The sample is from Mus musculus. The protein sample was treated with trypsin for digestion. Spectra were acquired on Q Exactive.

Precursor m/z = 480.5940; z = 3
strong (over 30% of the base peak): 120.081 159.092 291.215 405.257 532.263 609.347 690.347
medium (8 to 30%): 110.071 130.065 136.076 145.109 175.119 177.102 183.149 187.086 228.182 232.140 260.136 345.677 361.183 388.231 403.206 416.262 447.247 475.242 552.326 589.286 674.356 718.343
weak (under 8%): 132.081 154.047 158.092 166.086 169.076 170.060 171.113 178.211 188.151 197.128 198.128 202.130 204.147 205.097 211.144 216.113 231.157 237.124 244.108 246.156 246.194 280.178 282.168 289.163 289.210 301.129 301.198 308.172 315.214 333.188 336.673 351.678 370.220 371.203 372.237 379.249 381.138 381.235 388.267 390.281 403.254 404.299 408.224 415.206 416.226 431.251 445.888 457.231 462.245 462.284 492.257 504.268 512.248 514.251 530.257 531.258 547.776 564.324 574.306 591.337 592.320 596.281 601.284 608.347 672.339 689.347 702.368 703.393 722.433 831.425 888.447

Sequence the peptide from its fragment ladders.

The 3+ precursor ion, m/z 480.5940, has neutral mass 1438.760 Da.

y-ion series, C-terminus onward, starting at 19.018 (water plus a proton):
y1 291.215: +272.197 = K(+144.10)
y2 405.257: +114.042 = N
y3 552.326: +147.069 = F
y4 609.347: +57.021 = G
y5 722.433: +113.086 = L/I
From: last y ion; to: whole peptide (MH+); difference: 717.33 = an unassigned stretch

The b series goes from the N-terminus, and its starting value is a proton (1.007):
b1 232.140: +231.133 = S with the terminal +144.10
b2 289.163: +57.023 = G
b3 475.242: +186.079 = W
b4 532.263: +57.021 = G
b5 718.343: +186.080 = W
b6 831.425: +113.082 = L/I
b7 888.447: +57.022 = G
From the last b ion up to MH+ less water: 533.31 = an unassigned stretch

With a calculated mass of 1438.760 Da, (itraq4)-SGWGWLGFNK(itraq4) is the matched peptide. The steps do not tell L from I, so the letters chosen there are not shown by the ladders.

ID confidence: 0.99
Annotation: 532.263 [b4]; 609.347 [y4]; 405.257 [y2]; 120.081 [immonium F]; 159.092 [immonium W]; 291.215 [y1]; 690.347 [a5]; 447.247 [a3]; 177.102 [internal-GF-CO]; 718.343 [b5]; 145.109 [cleaved tag]; 388.231 [y2-NH3]; 552.326 [y3]; 475.242 [b3]; 232.140 [b1]; 722.433 [y5]; 289.163 [b2]; 592.320 [y4-NH3]; 888.447 [b7]; 244.108 [internal-GW]; 216.113 [internal-GW-CO]; 504.268 [a4]; 831.425 [b6]; 514.251 [b4-H2O]; 457.231 [b3-H2O]; 171.113 [internal-LG]; 204.147 [a1]; 205.097 [internal-GF]; 591.337 [y4-H2O]; 301.129 [internal-GWG]